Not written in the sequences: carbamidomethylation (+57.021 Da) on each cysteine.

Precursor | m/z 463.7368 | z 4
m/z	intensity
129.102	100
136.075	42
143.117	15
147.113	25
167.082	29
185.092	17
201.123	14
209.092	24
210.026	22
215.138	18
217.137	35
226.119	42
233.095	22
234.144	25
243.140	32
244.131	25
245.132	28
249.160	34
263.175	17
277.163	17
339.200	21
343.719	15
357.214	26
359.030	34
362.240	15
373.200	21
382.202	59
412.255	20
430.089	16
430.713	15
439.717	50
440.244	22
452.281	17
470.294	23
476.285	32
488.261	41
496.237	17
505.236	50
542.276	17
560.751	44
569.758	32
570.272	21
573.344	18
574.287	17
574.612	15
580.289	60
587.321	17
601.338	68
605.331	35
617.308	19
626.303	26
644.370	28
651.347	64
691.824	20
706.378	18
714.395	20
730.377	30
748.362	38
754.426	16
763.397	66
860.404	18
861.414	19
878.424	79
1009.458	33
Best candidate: IDKLMIEMDGTENKSK, probability 0.99
Modified residues: none
Error: +3.4 ppm
Share of listed intensity explained: 62%
Order not fixed by the main ion series: D2-K3
Fragment matches:
y1+ +K 147.113
y2+ +S 234.144
y3+ +K 362.240
y4+ +N 476.285
y5+ +E 605.331
y6+ +T 706.378
y7+ +G 763.397
y7++ 382.202
y8+ +D 878.424
y8++ 439.717
y9+ +M 1009.458
y9++ 505.236
y10++ +E 569.758
y11++ +I 626.303
y12++ +M 691.824
y13++ +L 748.362
y15+++ +DK 580.289
b3+ +IDK 357.214
b4+ +L 470.294
b5+ +M 601.338
y1-H2O+ 129.102
y5-H2O+ 587.321
y7-H2O++ 373.200
y8-H2O+ 860.404
y8-H2O++ 430.713
y9-H2O++ 496.237
y10-H2O++ 560.751
y15-NH3++ 861.414
b3-H2O+ 339.200
b4-H2O+ 452.281
a2+ 201.123
a5+ 573.344
LM-CO internal 217.137
DK internal 244.131
LM internal 245.132

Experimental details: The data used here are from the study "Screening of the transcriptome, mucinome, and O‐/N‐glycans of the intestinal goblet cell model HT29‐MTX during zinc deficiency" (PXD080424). Source species: Homo sapiens. Protease for the digest: trypsin. These are HCD spectra acquired on Orbitrap Eclipse.